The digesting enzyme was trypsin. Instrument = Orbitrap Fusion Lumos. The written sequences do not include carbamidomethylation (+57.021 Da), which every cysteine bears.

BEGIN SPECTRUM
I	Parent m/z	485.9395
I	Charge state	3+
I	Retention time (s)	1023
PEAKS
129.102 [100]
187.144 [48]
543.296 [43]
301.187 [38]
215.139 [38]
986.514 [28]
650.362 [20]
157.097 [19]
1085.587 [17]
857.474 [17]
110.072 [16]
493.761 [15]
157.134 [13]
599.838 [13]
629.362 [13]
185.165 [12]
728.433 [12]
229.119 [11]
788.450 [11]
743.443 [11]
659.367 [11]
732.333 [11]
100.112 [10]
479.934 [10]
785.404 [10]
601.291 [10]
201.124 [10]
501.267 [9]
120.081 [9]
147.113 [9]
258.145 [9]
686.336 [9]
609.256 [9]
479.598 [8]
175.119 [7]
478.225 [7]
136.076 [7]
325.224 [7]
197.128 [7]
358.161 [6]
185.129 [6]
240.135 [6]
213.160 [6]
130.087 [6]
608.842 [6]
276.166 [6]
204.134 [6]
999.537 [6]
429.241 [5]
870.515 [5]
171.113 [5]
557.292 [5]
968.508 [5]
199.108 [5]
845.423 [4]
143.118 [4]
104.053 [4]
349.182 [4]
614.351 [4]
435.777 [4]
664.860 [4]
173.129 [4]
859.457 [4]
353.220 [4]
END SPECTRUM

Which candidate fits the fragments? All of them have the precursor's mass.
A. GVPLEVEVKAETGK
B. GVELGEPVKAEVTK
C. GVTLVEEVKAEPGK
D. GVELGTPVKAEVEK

It is C, GVTLVEEVKAEPGK. Matched ions (b and y): 4 for A, 3 for B, 16 for C and 4 for D.

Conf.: 99%
Fragment matches: a2 129.102; y1-NH3 130.087; y1 147.113; b2 157.097; internal-VT-CO 173.129; internal-LV-CO 185.165; internal-TL-CO 187.144; internal-TL-H2O 197.128; internal-VT 201.124; y2 204.134; internal-LV 213.160; internal-TL 215.139; internal-VE 229.119; b3-H2O 240.135; b3 258.145; y3 301.187; b4-H2O 353.220; internal-VEE 358.161; y8^2 429.241; p-H2O^3 479.934; y9^2 493.761; y5 501.267; y10^2 543.296; y11^2 599.838; y6 629.362; y12^2 650.362; y7 728.433; y8 857.474; y9-H2O 968.508; y9 986.514; y10 1085.587